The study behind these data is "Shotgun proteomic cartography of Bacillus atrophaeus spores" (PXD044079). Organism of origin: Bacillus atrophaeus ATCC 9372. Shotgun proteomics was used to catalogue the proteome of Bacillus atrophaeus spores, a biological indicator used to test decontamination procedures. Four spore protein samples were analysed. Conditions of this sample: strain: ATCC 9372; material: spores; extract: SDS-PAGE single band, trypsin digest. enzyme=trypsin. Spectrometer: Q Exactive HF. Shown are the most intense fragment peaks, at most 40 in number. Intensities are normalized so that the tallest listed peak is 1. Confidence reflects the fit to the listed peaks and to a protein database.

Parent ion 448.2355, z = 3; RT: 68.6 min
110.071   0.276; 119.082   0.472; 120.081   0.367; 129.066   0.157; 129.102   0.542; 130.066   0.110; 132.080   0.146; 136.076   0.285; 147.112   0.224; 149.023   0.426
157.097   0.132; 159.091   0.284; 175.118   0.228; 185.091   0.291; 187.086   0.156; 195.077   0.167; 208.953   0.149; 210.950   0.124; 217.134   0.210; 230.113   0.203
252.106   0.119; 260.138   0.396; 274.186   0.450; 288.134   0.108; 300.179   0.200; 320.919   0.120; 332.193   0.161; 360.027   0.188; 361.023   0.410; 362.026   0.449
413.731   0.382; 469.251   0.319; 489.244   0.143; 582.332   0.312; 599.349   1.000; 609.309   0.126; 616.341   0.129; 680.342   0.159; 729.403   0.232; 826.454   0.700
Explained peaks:
mz,ion
147.11,y1+
332.19,y3+
469.25,y4+
582.33,y5+
729.40,y6+
826.45,y7+
413.73,y7++
230.11,b2+
129.10,y1-H2O+
609.31,int. PFLHN
110.07,imm. H
120.08,imm. F
159.09,imm. W
Sequences that fit:
1) TQTWPFLHNAK - high, 99%
Modified residues: none
Monoisotopic mass: 1341.6830 Da
Precursor mass error: +1.3 ppm
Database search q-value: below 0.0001
Order not fixed by the main ion series: T1-Q2, T3-W4, N9-A10